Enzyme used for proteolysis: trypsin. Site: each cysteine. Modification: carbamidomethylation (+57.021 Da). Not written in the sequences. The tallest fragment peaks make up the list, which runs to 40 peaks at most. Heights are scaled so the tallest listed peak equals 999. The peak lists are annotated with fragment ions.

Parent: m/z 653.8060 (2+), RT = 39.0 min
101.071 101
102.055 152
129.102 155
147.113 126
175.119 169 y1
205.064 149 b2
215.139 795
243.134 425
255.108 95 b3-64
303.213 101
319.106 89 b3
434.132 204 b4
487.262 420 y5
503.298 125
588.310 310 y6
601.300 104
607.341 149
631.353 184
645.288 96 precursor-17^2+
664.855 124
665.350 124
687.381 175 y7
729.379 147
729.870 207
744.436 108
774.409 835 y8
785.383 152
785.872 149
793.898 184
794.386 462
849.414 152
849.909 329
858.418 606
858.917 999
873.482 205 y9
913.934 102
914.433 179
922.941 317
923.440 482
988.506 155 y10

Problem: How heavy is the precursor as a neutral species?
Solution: Neutral mass: 1305.597 Da; formula: (m/z − 1.00728) × 2.

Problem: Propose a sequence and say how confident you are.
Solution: M[Oxidation]GNDVSVTPGSAR
Certainty: 99%
Alternative assignments: none

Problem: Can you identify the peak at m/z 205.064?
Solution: Peak at m/z 205.064, assigned b2: the first 2 residues (MG), charge 1+.